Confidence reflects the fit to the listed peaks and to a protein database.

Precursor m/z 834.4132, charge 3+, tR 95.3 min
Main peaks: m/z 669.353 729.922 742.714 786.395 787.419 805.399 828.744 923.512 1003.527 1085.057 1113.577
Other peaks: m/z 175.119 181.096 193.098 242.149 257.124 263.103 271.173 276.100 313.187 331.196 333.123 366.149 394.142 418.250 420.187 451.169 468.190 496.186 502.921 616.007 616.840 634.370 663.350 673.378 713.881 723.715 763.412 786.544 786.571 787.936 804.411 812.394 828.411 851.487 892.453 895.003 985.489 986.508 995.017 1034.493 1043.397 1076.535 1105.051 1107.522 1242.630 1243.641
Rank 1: SGMGYC[Carbamidomethyl]GSKDLLALREEAQFIR, probability 0.99
Modified residues: carbamidomethylation on C6; Chemical formula: C107H173N31O34S2; Monoisotopic mass: 2500.2203 Da; Error: -1.0 ppm; Share of listed intensity explained: 75%; Bonds covered: 15 of 21; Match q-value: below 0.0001; Protein: Inosine-5'-monophosphate dehydrogenase (guaB, A0ABM5M3C1); Protein positions: 441-462; Taxon: Bacillus atrophaeus; Observed mass: 2500.218 Da
Matched peaks: y1 175.119; y2-NH3 271.173; b3 276.100; b4 333.123; y3-NH3 418.250; a5 468.190; b5 496.186; y10^2 616.840; y5 634.370; y11^2 673.378; y12^2 729.922; y19^3 742.714; y6 763.412; y20^3 786.395; b15^2 805.399; p-H2O^3 828.411; p-NH3^3 828.744; y14^2 851.487; y7 892.453; y15^2 895.003; y16^2 923.512; y17-NH3^2 995.017; y17^2 1003.527; b10 1043.397; y18-NH3^2 1076.535; y18^2 1085.057; y19-NH3^2 1105.051; b20^2 1107.522; y19^2 1113.577

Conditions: This one is from Bacillus atrophaeus ATCC 9372. The sample: strain: ATCC 9372; material: spores; extract: SDS-PAGE single band, trypsin digest. Protease used: trypsin. What were the spectra measured on? Q Exactive HF.